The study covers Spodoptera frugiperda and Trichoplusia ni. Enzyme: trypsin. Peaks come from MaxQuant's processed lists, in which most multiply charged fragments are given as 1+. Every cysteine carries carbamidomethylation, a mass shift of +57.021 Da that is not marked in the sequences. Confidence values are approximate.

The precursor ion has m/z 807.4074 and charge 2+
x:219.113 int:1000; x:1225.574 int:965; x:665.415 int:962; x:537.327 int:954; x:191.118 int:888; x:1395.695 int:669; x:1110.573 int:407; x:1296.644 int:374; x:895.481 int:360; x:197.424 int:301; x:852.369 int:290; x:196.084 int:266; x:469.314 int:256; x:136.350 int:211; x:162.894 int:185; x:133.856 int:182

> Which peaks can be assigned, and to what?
[(537.327, "y(4)"), (665.415, "y(5) +K"), (895.481, "y(7) +DD"), (1110.573, "y(9) +SQ"), (1225.574, "y(10) +D"), (1296.644, "y(11) +A"), (1395.695, "y(12) +V"), (219.113, "b(2) +AF"), (191.118, "a(2)")]

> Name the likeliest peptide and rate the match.
AFVADSQDDKPHKR [99%]

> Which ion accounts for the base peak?
It is b(2) at m/z 219.113: the first 2 residues (AF), charge 1+.

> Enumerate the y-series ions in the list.
y4, y5, y7, y9, y10, y11 and y12.

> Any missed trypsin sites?
The number of missed sites is 1: after K13.

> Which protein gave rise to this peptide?
Beta-arrestin-1 isoform X1 (LOC118269428, A0A9R0DWP7, Spodoptera frugiperda), residues 155 to 168; the same sequence is also encoded elsewhere (other genes: 1).